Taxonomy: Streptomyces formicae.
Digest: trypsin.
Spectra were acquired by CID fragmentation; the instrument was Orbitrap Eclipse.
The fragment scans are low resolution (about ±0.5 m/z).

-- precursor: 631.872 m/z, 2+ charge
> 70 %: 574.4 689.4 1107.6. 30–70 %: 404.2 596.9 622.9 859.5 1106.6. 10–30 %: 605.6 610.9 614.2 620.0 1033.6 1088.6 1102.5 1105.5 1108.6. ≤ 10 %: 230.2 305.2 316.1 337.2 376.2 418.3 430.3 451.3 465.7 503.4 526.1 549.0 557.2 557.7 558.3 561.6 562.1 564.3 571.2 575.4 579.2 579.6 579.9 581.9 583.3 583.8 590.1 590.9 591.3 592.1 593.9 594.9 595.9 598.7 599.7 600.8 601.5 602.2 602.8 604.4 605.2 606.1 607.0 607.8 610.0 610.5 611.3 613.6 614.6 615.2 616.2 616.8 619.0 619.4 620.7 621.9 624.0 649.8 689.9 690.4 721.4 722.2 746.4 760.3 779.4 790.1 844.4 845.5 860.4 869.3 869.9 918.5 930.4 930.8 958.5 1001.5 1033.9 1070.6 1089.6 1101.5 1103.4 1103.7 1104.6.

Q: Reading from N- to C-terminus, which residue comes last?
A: Residue: arginine (R).

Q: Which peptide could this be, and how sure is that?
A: [TMTpro]-VVADGLAASR
How sure: high
Next best: -

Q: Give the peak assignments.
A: y8 (760.3); b2 (503.4); b5 (746.4); b8 (1001.5); b9 (1088.6); b9-H2O (1070.6); a1 (376.2); y4 or b1 (404.2); b3 or y6 (574.4); y7 or b4 (689.4); y9 or b6 (859.5); parent-H2O²⁺ (622.9); b9 isotope (1089.6)

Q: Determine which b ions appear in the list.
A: b2, b5, b8 and b9.

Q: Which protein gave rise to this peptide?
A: Mlc, transcriptional repressor of MalT (The transcriptional activator of maltose regulon) and manXYZ operon (KY5_6925, A0A291QKF6), residues 55 to 64 (shared; other genes: 1).